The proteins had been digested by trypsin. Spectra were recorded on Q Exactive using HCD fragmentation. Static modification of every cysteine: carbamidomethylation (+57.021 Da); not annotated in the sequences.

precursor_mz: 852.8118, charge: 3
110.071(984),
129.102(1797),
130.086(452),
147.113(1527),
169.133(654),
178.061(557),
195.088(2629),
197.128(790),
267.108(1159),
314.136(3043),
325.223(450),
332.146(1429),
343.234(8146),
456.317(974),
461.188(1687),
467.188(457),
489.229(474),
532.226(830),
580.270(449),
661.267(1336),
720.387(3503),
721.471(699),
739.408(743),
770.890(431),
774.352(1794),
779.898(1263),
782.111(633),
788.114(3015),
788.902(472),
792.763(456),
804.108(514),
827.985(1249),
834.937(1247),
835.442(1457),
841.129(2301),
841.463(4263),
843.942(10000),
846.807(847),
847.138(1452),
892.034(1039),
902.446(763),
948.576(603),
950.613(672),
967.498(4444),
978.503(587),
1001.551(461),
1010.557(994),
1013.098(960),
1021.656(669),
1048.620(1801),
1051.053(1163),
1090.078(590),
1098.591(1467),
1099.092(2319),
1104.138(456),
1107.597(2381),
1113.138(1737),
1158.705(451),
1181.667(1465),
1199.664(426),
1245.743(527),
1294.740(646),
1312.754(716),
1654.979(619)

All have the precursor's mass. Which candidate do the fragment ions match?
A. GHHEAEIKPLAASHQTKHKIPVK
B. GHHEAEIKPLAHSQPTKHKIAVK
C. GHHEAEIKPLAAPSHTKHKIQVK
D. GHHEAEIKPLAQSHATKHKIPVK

Best fit: D
For the b and y ions, the match counts are 22 for A, 17 for B, 16 for C and 25 for D.

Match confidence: 0.99
Annotated peaks:
- 110.07: imm. H
- 129.10: y1-H2O
- 130.09: y1-NH3
- 147.11: y1
- 169.13: int(PV-CO)
- 195.09: b2
- 197.13: int(PV)
- 267.11: int(HE)
- 314.14: b3-H2O
- 325.22: y3-H2O
- 332.15: b3
- 343.23: y3
- 456.32: y4
- 461.19: b4
- 467.19: int(HEAE)
- 532.23: b5
- 661.27: b6
- 721.47: y6
- 774.35: b7
- 788.11: y21+++
- 827.99: y15++
- 846.81: p-H2O+++
- 847.14: p-NH3+++
- 892.03: y16++
- 902.45: b8
- 948.58: y17++
- 950.61: y8
- 978.50: b18-NH3++
- 1013.10: y18++
- 1021.66: y9
- 1048.62: y19++
- 1051.05: b19++
- 1098.59: b20-H2O++
- 1099.09: b20-NH3++
- 1104.14: y20-H2O++
- 1107.60: b20++
- 1113.14: y20++
- 1158.71: y10
- 1181.67: y21++
- 1245.74: y11
- 1654.98: y15